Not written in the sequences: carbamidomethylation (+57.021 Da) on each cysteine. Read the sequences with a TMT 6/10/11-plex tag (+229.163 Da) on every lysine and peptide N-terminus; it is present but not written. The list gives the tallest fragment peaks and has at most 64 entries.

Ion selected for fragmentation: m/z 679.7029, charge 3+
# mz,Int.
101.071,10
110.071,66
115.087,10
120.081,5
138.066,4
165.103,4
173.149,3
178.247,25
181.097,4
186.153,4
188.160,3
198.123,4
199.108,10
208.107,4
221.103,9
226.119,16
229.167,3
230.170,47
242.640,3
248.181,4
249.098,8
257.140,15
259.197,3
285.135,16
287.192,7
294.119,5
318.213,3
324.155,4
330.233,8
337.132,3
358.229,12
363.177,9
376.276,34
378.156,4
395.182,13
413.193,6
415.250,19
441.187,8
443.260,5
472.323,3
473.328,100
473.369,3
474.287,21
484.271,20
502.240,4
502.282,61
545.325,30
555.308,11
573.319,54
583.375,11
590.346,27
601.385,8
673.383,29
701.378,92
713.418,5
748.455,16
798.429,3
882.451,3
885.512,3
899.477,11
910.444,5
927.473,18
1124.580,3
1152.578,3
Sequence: GAGSAQPEPQHFQPK
Certainty: secure
Mass error: +1.2 ppm | Matched intensity: 81% | Bonds covered: 13 of 14 | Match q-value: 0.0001 | Protein match: Kinesin-like protein KIF1C (KIF1C, O43896) | Precursor neutral mass: 2036.087 Da
Fragment assignments: {"473.328": "y2", "701.378": "b6", "110.071": "immonium H", "502.282": "b4", "573.319": "b5", "230.170": "intact tag", "376.276": "y1", "545.325": "a5", "673.383": "a6", "474.287": "a4", "484.271": "b4-18", "415.250": "b3", "927.473": "b8", "748.455": "y4", "226.119": "internal QP", "285.135": "internal HF", "257.140": "internal HF-28", "358.229": "b2", "583.375": "y3-18", "555.308": "b5-18", "899.477": "a8", "101.071": "immonium Q", "363.177": "internal PQH", "330.233": "a2", "601.385": "y3", "287.192": "b1", "413.193": "internal QHF", "443.260": "y5^2+", "120.081": "immonium F", "910.444": "b8-17", "198.123": "internal QP-28", "324.155": "internal PEP", "798.429": "b7", "259.197": "a1", "885.512": "y5", "1152.578": "b10"}

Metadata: The analysed material came from Homo sapiens. The sample was digested using trypsin. Mass spectrometer used: Q Exactive.